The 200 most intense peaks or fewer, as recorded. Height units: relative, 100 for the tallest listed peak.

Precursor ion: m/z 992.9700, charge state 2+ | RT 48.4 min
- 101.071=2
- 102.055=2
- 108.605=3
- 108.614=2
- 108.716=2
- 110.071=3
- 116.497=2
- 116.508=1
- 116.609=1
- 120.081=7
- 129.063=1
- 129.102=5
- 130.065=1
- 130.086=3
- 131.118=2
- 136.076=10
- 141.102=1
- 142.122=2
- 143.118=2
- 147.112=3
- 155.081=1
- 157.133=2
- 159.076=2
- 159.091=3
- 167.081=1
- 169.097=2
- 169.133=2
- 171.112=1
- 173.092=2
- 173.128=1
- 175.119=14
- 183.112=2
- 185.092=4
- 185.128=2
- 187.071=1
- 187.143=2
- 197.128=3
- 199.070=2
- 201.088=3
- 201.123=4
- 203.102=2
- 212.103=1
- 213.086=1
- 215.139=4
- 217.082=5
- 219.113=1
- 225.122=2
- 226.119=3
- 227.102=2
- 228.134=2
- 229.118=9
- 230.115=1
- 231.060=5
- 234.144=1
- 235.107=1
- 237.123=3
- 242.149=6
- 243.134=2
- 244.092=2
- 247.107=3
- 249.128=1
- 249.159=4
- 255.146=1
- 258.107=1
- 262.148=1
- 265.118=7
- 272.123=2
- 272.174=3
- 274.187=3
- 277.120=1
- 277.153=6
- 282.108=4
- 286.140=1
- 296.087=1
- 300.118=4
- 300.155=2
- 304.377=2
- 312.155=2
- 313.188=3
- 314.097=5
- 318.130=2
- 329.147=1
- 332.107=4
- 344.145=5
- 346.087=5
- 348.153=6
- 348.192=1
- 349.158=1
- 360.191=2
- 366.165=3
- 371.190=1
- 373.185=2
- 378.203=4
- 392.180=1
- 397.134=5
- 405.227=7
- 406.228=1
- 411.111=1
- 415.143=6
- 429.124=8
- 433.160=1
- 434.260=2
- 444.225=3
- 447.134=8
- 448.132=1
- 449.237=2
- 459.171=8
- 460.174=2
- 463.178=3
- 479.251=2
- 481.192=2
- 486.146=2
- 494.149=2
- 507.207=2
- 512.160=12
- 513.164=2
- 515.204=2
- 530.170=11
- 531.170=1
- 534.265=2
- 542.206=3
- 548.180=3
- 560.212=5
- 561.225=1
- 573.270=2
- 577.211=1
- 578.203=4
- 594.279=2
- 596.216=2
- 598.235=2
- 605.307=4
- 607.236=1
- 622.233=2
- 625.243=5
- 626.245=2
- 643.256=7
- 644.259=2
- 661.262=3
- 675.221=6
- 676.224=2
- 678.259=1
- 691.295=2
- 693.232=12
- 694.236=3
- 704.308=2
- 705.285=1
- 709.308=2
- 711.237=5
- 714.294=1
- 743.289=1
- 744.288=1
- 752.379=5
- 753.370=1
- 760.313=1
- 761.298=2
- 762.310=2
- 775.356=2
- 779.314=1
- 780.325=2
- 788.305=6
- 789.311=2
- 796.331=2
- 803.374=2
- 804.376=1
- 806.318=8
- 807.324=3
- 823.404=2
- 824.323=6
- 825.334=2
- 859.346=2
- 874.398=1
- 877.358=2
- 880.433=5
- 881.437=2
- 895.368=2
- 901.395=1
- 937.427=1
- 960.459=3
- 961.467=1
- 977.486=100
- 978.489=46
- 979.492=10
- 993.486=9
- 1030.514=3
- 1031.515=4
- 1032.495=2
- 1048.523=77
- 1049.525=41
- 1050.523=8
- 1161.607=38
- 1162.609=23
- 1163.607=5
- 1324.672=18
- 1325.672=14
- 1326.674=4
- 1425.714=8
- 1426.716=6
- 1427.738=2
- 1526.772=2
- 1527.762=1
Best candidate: IDDDTTYIAPGAFAEMVR, probability 0.99
Formula: C87H133N21O30S; Precursor error: +0.3 ppm; Intensity explained: 70%; Bond coverage: 16 of 17; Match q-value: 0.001
Marked peaks: 102.055 imm E, 120.081 imm F, 136.076 imm Y, 141.102 int AP-CO, 155.081 int PG, 157.133 int IA-CO, 169.097 int AP, 173.092 int AE-CO, 175.119 y1, 185.092 int TT-H2O, 185.128 int IA, 199.070 int DT-H2O, 201.088 int AE, 201.123 a2, 203.102 int TT, 217.082 int DT, 219.113 int AF, 226.119 int APG, 229.118 b2, 231.060 int DD, 237.123 int TY-CO, 247.107 int TY-H2O, 249.159 int YI-CO, 265.118 int TY, 274.187 y2, 277.153 int YI, 300.118 int DTT-H2O, 314.097 int DDT-H2O, 318.130 int DTT, 332.107 int DDT, 344.145 b3, 346.087 int DDD, 348.153 int FAE, 348.192 int YIA, 349.158 int FAE 13C, 360.191 int TYI-H2O, 366.165 int TTY, 373.185 int PGAF, 378.203 int TYI, 405.227 y3, 406.228 y3 13C, 444.225 int PGAFA, 447.134 int DDDT, 449.237 int TYIA, 459.171 b4, 460.174 b4 13C, 479.251 int TTYI, 481.192 int DTTY, 534.265 y4, 542.206 b5-H2O, 605.307 y5, 643.256 b6-H2O, 644.259 b6-H2O 13C, 661.262 b6, 752.379 y6, 796.331 a7, 806.318 b7-H2O, 807.324 b7-H2O 13C, 823.404 y7, 824.323 b7, 825.334 b7 13C, 880.433 y8, 881.437 y8 13C, 960.459 y9-NH3, 961.467 y9-NH3 13C, 977.486 y9, 978.489 y9 13C, 979.492 y9 13C2, 1030.514 y10-H2O, 1031.515 y10-H2O 13C, 1048.523 y10, 1049.525 y10 13C, 1050.523 y10 13C2, 1161.607 y11, 1162.609 y11 13C, 1163.607 y11 13C2, 1324.672 y12, 1325.672 y12 13C, 1326.674 y12 13C2, 1425.714 y13, 1426.716 y13 13C, 1526.772 y14, 1527.762 y14 13C

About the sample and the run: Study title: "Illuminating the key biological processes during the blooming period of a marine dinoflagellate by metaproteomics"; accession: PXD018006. Taxon: Prorocentrum donghaiense. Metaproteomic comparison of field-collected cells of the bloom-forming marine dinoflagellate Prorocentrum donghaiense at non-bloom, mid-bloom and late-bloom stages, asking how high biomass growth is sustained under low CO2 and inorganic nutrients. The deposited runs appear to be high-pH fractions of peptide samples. Conditions of this sample: material: cells (field phytoplankton); setting: coastal sea, dinoflagellate bloom area; extract: tryptic peptides, high-pH reversed-phase fraction. Digestion protease: trypsin. Acquisition: HCD on Q Exactive HF.